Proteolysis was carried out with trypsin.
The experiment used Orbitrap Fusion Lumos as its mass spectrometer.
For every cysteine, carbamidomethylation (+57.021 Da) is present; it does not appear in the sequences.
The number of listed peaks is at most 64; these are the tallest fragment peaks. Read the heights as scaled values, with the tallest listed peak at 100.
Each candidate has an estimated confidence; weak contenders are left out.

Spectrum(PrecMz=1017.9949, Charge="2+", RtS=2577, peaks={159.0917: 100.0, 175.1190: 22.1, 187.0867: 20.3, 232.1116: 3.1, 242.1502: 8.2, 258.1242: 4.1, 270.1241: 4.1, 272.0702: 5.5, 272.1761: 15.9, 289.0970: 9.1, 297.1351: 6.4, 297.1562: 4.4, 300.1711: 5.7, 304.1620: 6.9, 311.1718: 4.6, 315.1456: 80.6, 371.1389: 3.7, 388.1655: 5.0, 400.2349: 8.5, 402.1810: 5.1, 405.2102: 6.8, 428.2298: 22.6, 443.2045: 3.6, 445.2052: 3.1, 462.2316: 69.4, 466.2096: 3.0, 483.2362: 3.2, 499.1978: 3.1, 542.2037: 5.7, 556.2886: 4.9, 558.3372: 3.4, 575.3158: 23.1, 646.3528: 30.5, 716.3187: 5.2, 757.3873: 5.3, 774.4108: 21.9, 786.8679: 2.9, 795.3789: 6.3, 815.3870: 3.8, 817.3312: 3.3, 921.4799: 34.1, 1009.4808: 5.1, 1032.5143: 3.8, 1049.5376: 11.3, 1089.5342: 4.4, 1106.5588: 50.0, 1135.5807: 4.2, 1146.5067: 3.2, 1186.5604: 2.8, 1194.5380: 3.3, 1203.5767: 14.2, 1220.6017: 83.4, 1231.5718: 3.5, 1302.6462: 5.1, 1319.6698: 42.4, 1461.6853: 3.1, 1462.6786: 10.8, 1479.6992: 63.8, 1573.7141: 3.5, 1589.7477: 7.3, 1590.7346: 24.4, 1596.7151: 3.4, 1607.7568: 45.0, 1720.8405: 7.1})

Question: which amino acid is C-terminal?
Residue: arginine (R).

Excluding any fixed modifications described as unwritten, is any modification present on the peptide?
Negative.

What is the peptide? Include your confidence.
GAWIQCVNGQFQAIGTER [0.99]

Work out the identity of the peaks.
159.0917 is Imm-W, 1220.6017 is y11, 315.1456 is b3, 462.2316 is y4, 1479.6992 is y13, 1106.5588 is y10, 1607.7568 is y14, 1319.6698 is y12, 921.4799 is y8, 646.3528 is y6, 1590.7346 is y14-NH3, 575.3158 is y5, 428.2298 is b4, 175.1190 is y1, 774.4108 is y7, 272.1761 is internal WI-CO, 1203.5767 is y11-NH3, 1049.5376 is y9, 1462.6786 is y13-NH3, 289.0970 is internal QC, 400.2349 is a4, 242.1502 is internal IQ, 1589.7477 is y14-H2O, 1720.8405 is y15, 304.1620 is y2, 405.2102 is y3, 297.1351 is b3-H2O, 795.3789 is y14-H2O++, 300.1711 is internal WI, 757.3873 is y7-NH3, 716.3187 is b6, 402.1810 is internal IQC, 1009.4808 is precursor-NH3++, 1302.6462 is y12-NH3, 388.1655 is internal QCV, 556.2886 is b5, 1089.5342 is y10-NH3, 258.1242 is internal AW, 815.3870 is b7, 1032.5143 is y9-NH3, 445.2052 is y4-NH3, 1461.6853 is y13-H2O